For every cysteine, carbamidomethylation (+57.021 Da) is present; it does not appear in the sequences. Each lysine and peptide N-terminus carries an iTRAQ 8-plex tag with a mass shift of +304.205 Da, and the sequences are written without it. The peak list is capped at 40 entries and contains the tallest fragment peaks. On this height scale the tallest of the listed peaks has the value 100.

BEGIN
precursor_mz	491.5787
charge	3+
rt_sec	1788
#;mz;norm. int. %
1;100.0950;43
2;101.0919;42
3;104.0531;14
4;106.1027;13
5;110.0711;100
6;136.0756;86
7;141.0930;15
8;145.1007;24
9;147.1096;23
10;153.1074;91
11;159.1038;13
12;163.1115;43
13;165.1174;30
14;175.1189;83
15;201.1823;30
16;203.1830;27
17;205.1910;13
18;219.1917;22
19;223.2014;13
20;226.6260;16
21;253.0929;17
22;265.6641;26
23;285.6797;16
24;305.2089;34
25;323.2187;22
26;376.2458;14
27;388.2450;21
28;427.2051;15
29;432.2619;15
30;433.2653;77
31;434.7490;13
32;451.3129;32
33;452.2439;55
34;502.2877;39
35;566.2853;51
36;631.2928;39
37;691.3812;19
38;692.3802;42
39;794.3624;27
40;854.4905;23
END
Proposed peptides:
1. M(ox)NLYGFHDR (high, 99%)
Mass error: -2.9 ppm | Intensity explained: 35% | Cleavages seen: 6 of 8 | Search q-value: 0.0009 | Protein: Fibronectin type-III domain-containing protein (A0A452FM33) | Protein's organism: Capra hircus | Order taken from the database: G5-F6, H7-D8
Fragment matches: 104.0531 imm. M; 110.0711 imm. H; 136.0756 imm. Y; 175.1189 y1; 427.2051 y3; 452.2439 b1; 566.2853 b2; 631.2928 y5; 794.3624 y6

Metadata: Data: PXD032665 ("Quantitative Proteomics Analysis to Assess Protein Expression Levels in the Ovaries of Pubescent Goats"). The sample analysed here came from Capra hircus. Sample details: strain: Anhui white goat; material: ovary; itraq mix: prepubertal and pubertal ovaries. Protease: trypsin. The instrument used was Q Exactive HF.